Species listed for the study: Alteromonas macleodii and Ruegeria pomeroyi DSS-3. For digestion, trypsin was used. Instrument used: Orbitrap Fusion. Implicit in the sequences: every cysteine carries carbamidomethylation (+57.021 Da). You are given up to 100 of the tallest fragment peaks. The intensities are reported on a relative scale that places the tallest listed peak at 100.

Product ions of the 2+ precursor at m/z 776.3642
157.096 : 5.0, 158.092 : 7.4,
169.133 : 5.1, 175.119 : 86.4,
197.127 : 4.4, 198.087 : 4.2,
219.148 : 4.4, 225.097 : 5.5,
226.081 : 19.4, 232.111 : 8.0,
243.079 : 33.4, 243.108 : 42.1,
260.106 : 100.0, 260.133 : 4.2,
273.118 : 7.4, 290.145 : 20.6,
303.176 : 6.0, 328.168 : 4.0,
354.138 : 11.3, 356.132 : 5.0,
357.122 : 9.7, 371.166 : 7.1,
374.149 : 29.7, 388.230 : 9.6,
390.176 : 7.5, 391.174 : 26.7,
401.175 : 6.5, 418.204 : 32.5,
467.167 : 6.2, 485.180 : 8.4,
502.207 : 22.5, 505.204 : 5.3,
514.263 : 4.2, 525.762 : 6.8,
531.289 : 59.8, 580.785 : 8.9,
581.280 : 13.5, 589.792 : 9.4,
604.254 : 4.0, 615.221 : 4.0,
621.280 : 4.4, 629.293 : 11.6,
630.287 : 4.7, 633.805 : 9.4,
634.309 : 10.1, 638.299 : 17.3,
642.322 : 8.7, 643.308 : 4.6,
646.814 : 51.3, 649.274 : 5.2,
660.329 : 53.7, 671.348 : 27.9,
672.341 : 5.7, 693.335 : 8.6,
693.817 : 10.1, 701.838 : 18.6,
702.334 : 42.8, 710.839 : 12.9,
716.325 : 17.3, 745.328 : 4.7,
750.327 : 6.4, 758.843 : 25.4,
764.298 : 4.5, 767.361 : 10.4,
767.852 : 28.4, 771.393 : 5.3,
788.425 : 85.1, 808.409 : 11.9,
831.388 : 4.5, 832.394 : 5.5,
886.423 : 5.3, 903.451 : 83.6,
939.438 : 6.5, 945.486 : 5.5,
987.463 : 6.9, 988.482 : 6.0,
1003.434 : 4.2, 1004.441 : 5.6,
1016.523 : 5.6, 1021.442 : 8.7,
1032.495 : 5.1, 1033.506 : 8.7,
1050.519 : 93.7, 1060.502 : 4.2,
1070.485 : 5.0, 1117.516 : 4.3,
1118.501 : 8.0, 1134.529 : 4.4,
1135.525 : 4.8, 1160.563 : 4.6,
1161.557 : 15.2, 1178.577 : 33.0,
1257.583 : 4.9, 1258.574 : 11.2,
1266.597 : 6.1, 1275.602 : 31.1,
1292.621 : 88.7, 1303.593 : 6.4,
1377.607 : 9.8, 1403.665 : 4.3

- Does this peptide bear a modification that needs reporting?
  No modification to report.

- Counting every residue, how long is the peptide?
  It contains 12 residues.

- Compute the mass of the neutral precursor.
  Neutral mass = 2 × (m/z − 1.00728) = 1550.714 Da.

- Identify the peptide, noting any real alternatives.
  MQNQFDKELQDR (99%)

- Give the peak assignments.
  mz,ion
175.119,y(1)
290.145,y(2)
418.204,y(3)
531.289,y(4)
660.329,y(5)
788.425,y(6)
903.451,y(7)
1050.519,y(8)
525.762,y(8)²⁺
1178.577,y(9)
589.792,y(9)²⁺
1292.621,y(10)
646.814,y(10)²⁺
710.839,y(11)²⁺
260.106,b(2)
374.149,b(3)
502.207,b(4)
649.274,b(5)
764.298,b(6)
1021.442,b(8)
1134.529,b(9)
1377.607,b(11)
158.092,y(1)-NH3
273.118,y(2)-NH3
401.175,y(3)-NH3
514.263,y(4)-NH3
642.322,y(5)-H2O
643.308,y(5)-NH3
771.393,y(6)-NH3
886.423,y(7)-NH3
1160.563,y(9)-H2O
1161.557,y(9)-NH3
580.785,y(9)-H2O²⁺
581.280,y(9)-NH3²⁺
1275.602,y(10)-NH3
638.299,y(10)-NH3²⁺
1403.665,y(11)-NH3
701.838,y(11)-H2O²⁺
702.334,y(11)-NH3²⁺
243.079,b(2)-NH3
357.122,b(3)-NH3
485.180,b(4)-NH3
1003.434,b(8)-H2O
232.111,a(2)
621.280,a(5)
767.361,precursor-H2O²⁺
767.852,precursor-NH3²⁺
243.108,internal QN
371.166,internal QNQ
390.176,internal NQF
505.204,internal NQFD
1135.525,b(9) 13C

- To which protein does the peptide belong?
  Peptidase T (pepT, Q5LLU1, Ruegeria pomeroyi), residues 1 to 12.